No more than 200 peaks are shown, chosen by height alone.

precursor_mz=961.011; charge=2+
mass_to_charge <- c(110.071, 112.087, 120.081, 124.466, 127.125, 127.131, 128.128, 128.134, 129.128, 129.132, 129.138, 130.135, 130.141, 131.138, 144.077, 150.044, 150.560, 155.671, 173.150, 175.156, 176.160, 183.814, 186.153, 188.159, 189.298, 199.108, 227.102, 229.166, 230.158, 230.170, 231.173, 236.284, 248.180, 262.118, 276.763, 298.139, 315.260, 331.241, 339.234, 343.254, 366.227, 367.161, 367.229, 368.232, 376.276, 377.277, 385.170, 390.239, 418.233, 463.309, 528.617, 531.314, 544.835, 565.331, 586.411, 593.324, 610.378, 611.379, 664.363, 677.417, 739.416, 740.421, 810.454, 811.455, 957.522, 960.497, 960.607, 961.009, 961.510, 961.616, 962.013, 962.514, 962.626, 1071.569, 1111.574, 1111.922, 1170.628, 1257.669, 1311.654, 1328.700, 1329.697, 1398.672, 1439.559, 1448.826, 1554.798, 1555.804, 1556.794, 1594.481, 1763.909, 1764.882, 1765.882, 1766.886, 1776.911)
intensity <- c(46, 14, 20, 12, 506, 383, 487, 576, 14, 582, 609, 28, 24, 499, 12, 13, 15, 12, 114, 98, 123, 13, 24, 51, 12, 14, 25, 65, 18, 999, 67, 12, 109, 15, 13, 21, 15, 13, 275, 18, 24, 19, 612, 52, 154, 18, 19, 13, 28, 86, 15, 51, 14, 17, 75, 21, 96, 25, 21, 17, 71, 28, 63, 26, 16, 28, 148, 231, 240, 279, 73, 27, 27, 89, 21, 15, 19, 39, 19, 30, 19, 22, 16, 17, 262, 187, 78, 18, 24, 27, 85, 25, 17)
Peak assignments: y1 at 376.276 | y2 at 463.309 | y3 at 610.378 | y4 at 739.416 | y5 at 810.454 | y6 at 957.522 | y7 at 1071.569 | y8 at 1170.628 | y9 at 1257.669 | y10 at 1328.700 | y12 at 1554.798 | b1 at 367.229 | b3 at 593.324 | b4 at 664.363 | b8 at 1111.574 | b10 at 1311.654 | a1 at 339.234 | a3 at 565.331 | parent++ at 961.009 | int. PE-CO at 199.108 | int. PE at 227.102 | int. NF at 262.118 | int. PEA at 298.139 | int. PEAS at 385.170 | imm H at 110.071 | imm F at 120.081 | tag ion at 230.170 | reporter at 127.125 | reporter at 127.131 | reporter at 128.128 | reporter at 128.134 | reporter at 129.128 | reporter at 129.132 | reporter at 129.138 | reporter at 130.135 | reporter at 130.141 | reporter at 131.138 | tag ion isotope at 231.173 | b1 isotope at 368.232 | y1 isotope at 377.277 | y3 isotope at 611.379 | y4 isotope at 740.421 | y5 isotope at 811.455 | parent++ isotope at 961.510 | parent++ 2nd isotope at 962.013 | parent++ 3rd isotope at 962.514 | y10 isotope at 1329.697 | y12 isotope at 1555.804
Assignment: [TMT6plex]-HPEASVNFAEFSK[TMT6plex] [secure, 99%]
Modified residues: a TMT 6/10/11-plex tag on the N-terminus and a TMT 6/10/11-plex tag on K13; Chemical formula: C82[13C]8H135N19[15N]2O25; Monoisotopic mass: 1920.0147 Da; Matched intensity: 81%; Backbone bonds with an ion: 11 of 12; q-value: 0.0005; Protein: High mobility group box 1a (hmgb1a, I3K4E7); Protein positions: 33-45; Protein's organism: Oreochromis niloticus; Measured neutral mass: 1920.007 Da; Residues whose order the peaks leave open: P2-E3

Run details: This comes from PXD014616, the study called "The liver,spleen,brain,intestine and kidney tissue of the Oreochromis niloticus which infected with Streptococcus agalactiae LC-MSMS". The analysed material came from Oreochromis niloticus niloticus. Experimental condition: fraction: 10. Enzymatic digestion was performed using trypsin. The instrument in this experiment was Q Exactive; ions were fragmented by HCD.